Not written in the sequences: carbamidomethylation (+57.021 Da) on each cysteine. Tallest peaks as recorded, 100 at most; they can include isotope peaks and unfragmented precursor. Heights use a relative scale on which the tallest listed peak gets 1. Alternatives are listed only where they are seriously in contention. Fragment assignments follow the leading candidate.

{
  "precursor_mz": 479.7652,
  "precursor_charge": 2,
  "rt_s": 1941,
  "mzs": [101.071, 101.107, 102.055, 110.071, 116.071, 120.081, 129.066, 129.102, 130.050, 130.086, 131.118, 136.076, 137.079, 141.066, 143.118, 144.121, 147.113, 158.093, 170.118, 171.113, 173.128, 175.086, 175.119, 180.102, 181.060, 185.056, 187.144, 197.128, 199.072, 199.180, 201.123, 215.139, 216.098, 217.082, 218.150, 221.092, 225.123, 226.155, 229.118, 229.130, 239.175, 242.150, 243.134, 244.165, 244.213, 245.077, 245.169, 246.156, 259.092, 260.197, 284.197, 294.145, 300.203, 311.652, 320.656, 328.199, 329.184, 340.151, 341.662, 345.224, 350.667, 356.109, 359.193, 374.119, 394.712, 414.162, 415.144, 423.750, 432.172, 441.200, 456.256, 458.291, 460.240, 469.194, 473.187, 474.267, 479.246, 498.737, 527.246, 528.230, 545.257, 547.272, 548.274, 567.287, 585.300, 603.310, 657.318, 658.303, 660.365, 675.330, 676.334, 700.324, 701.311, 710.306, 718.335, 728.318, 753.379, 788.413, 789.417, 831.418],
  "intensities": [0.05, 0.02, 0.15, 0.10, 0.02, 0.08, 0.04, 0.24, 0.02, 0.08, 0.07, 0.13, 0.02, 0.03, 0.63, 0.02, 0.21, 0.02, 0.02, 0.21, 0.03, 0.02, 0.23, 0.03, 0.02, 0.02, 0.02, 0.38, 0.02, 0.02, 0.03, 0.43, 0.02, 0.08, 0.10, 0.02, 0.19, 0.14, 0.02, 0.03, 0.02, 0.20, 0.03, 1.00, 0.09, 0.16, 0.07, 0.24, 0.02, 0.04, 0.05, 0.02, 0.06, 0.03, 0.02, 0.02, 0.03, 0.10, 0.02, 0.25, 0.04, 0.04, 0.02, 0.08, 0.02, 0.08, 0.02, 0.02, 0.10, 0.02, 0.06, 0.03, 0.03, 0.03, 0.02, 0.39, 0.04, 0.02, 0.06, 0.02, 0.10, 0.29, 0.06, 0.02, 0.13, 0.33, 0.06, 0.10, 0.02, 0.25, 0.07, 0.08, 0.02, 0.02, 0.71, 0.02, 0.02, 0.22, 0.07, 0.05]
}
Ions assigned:
| m/z | ion |
|---|---|
| 147.11 | y(1) |
| 244.17 | y(2) |
| 359.19 | y(3) |
| 460.24 | y(4) |
| 547.27 | y(5) |
| 675.33 | y(6) |
| 788.41 | y(7) |
| 394.71 | y(7)^2 |
| 171.11 | b(2) |
| 284.20 | b(3) |
| 129.10 | y(1)-H2O |
| 130.09 | y(1)-NH3 |
| 226.16 | y(2)-H2O |
| 657.32 | y(6)-H2O |
| 658.30 | y(6)-NH3 |
| 143.12 | a(2) |
| 329.18 | internal IQS |
| 432.17 | internal QSTD |
| 101.07 | Q immonium |
| 101.11 | K immonium |
| 144.12 | a(2) 13C |
| 245.17 | y(2) 13C |
| 548.27 | y(5) 13C |
| 676.33 | y(6) 13C |
| 789.42 | y(7) 13C |
Rank 1: GIIQSTDPK (0.99)
Modified residues: none | Elemental formula: C41H71N11O15 | Precursor mass error: +2.9 ppm | Cleavages seen: 7 of 8 | Taxon: Entamoeba histolytica
Probable second peptide in the scan: ELDEEVAR [z=2] - y(1) 175.12, b(2) 243.13, y(2) 246.16, y(3) 345.22, y(4) 474.27, y(5) 603.31, y(6) 718.34, y(7) 831.42

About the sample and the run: Sample from Entamoeba histolytica HM-1:IMSS. The proteins were cleaved with trypsin. Instrument of acquisition: Orbitrap Fusion Lumos.